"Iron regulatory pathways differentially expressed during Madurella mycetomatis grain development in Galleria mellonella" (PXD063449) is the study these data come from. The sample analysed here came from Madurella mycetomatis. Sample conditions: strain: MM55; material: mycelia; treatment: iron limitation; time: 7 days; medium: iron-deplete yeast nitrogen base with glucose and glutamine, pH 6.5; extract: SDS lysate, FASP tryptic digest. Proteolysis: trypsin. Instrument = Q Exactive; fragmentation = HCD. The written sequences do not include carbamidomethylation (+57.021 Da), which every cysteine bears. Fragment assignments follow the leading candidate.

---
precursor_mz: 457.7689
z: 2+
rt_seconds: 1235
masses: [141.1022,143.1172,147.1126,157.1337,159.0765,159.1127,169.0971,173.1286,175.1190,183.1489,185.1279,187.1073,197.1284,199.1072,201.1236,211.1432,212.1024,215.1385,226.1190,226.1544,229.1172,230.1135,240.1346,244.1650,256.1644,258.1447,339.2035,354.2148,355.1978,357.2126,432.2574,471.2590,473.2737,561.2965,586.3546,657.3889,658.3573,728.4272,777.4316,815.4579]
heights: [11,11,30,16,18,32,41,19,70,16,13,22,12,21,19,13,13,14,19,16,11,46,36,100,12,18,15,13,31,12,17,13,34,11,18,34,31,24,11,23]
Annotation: [(147.1126, "y1"), (157.1337, "internal-AI-CO"), (159.0765, "internal-SA"), (159.1127, "a2"), (169.0971, "b2-H2O"), (185.1279, "internal-AI"), (187.1073, "b2"), (197.1284, "internal-IT-H2O"), (212.1024, "internal-TQ-H2O"), (215.1385, "internal-IT"), (226.1190, "internal-QP"), (226.1544, "y2-H2O"), (230.1135, "internal-TQ"), (240.1346, "b3-H2O"), (244.1650, "y2"), (256.1644, "internal-AAI"), (258.1447, "b3"), (354.2148, "y3-H2O"), (355.1978, "y3-NH3"), (357.2126, "internal-AAIT"), (473.2737, "y4"), (586.3546, "y5"), (657.3889, "y6"), (728.4272, "y7"), (815.4579, "y8")]
Interpretation: VSAAITQPK - 0.99
Elemental formula: C40H71N11O13 | Monoisotopic mass: 913.5233 Da | Precursor error: -0.0 ppm | Intensity explained: 69% | Bond coverage: 7 of 8 | Species: Madurella mycetomatis